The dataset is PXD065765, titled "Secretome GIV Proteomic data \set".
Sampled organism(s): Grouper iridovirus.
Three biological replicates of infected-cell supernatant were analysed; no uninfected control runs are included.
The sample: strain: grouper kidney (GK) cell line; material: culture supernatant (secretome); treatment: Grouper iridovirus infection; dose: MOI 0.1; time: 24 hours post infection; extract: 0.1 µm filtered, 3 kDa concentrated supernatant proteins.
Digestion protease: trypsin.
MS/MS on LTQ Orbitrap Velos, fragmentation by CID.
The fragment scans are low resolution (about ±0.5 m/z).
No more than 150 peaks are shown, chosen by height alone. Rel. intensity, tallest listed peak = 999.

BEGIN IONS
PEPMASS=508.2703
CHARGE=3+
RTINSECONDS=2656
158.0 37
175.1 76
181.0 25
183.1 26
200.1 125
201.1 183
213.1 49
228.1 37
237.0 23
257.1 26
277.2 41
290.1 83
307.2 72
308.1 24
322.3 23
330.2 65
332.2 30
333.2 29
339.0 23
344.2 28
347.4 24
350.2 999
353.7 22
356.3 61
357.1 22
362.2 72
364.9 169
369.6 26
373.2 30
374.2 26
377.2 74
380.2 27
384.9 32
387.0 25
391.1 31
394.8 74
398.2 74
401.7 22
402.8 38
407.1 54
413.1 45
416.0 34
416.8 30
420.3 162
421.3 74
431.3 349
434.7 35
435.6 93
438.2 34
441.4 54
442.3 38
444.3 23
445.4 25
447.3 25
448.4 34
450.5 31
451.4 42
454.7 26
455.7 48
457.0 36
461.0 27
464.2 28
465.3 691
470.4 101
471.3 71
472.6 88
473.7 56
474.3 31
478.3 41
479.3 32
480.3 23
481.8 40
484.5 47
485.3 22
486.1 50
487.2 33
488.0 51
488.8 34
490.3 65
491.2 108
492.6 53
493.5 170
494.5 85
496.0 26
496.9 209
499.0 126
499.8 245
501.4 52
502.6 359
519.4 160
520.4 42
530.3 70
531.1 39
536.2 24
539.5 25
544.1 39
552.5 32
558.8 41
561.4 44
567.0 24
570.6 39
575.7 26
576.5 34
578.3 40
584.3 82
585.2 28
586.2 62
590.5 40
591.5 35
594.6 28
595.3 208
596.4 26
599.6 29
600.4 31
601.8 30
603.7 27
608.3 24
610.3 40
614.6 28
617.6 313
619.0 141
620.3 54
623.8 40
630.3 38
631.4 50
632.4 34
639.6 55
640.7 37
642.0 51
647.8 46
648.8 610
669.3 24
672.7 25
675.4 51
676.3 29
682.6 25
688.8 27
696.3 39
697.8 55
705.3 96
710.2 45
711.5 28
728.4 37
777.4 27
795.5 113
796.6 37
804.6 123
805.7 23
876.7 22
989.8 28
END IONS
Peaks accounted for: 200.1 -> a2, 290.1 -> y2-NH3, 364.9 -> b6 2+, 420.3 -> y3, 470.4 -> y11 3+, 502.6 -> precursor-H2O 3+, 519.4 -> y4, 584.3 -> y9 2+, 648.8 -> y10 2+, 705.3 -> y11 2+, 728.4 -> b6, 795.5 -> y6, 796.6 -> y6 iso1
Ranked matches:
#1 NLKKEN(+0.98)FEVLC(+57.02)K - 0.95
Modified residues: deamidation on N6 and carbamidomethylation on C11
Mass error: +1.9 ppm
Cleavages seen: 6 of 11
Source protein: Serotransferrin (TF, Q29443)
Protein's organism: Bos taurus
Precursor neutral mass: 1521.789 Da
Residues the ladder does not order: K4-N6, F7-E8, L10-K12